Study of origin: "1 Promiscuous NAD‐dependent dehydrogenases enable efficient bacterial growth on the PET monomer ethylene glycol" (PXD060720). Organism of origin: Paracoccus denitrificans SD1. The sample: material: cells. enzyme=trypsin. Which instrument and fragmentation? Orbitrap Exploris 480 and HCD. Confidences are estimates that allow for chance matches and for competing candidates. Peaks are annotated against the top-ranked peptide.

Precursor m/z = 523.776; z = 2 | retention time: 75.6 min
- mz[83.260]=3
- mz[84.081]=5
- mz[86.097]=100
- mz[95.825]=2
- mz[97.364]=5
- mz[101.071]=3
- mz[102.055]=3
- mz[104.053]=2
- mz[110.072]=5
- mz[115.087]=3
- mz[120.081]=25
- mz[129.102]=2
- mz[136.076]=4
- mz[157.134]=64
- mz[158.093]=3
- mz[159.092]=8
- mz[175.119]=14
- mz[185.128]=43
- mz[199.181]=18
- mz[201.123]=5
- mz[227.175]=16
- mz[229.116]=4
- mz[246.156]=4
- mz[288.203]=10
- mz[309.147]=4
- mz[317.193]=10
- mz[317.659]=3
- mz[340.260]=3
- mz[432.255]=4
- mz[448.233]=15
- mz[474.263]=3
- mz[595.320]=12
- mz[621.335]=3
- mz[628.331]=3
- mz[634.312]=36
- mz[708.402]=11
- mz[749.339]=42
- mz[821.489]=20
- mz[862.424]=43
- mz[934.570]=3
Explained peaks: 175.119: y1, 246.156: y2, 317.193: y3, 448.233: y4, 634.312: y5, 317.659: y5^2, 749.339: y6, 862.424: y7, 185.128: b2, 158.093: y1-NH3, 309.147: y5-NH3^2, 157.134: a2, 199.181: internal LL-CO, 201.123: internal LD-CO, 227.175: internal LL, 229.116: internal LD, 86.097: immonium L/I, 104.053: immonium M, 159.092: immonium W
Likeliest peptide: ALLDWMAAR
Certainty: 0.99
Mods: none
Formula: C47H75N13O12S
Theoretical neutral mass: 1045.5379 Da
Share of listed intensity explained: 77%
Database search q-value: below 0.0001
Protein's organism: Paracoccus denitrificans
Measured neutral mass: 1045.537 Da
Stretches of unproven order: A1-L2